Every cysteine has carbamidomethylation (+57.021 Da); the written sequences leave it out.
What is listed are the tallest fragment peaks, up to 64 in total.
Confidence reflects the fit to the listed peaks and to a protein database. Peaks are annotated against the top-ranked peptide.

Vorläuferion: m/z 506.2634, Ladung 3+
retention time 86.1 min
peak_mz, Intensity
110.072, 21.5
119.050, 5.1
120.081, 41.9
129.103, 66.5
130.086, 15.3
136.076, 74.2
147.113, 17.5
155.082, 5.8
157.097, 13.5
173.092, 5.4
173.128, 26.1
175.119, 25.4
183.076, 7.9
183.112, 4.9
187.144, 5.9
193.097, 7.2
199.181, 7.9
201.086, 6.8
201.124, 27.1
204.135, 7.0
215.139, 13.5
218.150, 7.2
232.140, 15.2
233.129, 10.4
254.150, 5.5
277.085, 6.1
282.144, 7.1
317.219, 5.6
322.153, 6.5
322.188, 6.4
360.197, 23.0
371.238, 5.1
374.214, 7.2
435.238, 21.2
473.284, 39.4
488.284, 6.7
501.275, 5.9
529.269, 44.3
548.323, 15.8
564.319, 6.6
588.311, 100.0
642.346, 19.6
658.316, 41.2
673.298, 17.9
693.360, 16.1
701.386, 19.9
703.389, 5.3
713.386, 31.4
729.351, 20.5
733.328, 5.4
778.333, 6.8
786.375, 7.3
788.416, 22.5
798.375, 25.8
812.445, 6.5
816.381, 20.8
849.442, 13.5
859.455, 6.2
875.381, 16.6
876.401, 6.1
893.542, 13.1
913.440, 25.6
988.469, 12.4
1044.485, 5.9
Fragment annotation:
175.119 → y(1)
232.140 → y(2)
360.197 → y(3)
473.284 → y(4)
501.275 → a(5)
529.269 → b(5)
588.311 → y(5)
658.316 → b(6)
701.386 → y(6)
729.351 → b(7)
788.416 → y(7)
798.375 → b(8)-H2O
816.381 → b(8)
859.455 → y(8)
1044.485 → b(10)
Match: DRTGVEASLDIQGR
Confidence: 99%
Modified residues: none; Formula: C61H105N21O24; Monoisotopic mass: 1515.7641 Da; Backbone bonds with an ion: 9 of 13; Species: Helicobacter pylori; Order taken from the database: D1-V5

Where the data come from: Conditions of this sample: organism: Helicobacter pylori. Enzyme used for proteolysis: trypsin.